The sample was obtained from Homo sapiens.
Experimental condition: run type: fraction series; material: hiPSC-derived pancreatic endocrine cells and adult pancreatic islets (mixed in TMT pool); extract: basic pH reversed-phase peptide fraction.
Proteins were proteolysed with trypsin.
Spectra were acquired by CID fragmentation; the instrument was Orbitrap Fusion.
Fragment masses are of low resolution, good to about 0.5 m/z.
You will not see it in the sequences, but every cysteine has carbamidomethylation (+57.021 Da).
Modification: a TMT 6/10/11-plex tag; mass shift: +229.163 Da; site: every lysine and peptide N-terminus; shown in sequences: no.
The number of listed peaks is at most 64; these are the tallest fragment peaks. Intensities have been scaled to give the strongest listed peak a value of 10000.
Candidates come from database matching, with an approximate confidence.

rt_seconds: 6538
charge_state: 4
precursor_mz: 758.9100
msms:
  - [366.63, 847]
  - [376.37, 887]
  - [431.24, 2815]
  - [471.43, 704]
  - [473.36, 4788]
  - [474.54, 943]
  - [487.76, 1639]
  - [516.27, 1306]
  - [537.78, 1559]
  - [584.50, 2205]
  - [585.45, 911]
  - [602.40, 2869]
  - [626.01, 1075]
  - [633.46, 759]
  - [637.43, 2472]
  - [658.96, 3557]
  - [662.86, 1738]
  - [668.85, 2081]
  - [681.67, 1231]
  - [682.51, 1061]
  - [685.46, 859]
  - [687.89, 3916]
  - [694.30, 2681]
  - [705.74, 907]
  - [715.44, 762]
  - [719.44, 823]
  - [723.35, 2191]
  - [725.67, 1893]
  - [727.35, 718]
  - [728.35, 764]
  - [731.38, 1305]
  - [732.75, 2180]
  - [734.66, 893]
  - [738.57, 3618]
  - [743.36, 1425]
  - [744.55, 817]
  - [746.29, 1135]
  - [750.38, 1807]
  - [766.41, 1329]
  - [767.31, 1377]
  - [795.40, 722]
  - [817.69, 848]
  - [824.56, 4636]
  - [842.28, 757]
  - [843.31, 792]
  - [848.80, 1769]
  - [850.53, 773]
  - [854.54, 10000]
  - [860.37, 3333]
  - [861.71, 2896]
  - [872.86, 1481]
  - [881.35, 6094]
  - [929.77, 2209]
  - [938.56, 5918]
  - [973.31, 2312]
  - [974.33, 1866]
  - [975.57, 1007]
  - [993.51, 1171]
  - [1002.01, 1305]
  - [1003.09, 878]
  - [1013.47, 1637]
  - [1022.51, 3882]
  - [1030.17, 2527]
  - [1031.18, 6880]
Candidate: QLLM[Oxidation]ELGQNNDSEIEENKPK
Reliability: almost certain, 99%
PTMs: oxidation on M4
Precursor error: +0.1 ppm
Intensity explained: 22%
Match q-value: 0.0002
Protein match: Inositol hexakisphosphate and diphosphoinositol-pentakisphosphate kinase 2 (PPIP5K2, O43314)
Residues: 439-458
Organism: Homo sapiens
Observed mass: 3031.611 Da
Order not shown by the fragments: Q1-L2, Q8-N9, N10-K18
Peak assignments:
376.37 → y(1)
471.43 → b(2)
473.36 → y(2)
474.54 → y(2) isotope
584.50 → b(3)
585.45 → b(3) isotope
731.38 → b(4)
842.28 → b(5)-H2O
843.31 → b(5)-NH3
850.53 → b(13)-H2O(2+)
860.37 → b(5)
881.35 → y(11)(2+)
973.31 → b(6)
1002.01 → y(13)(2+)
1013.47 → b(7)-NH3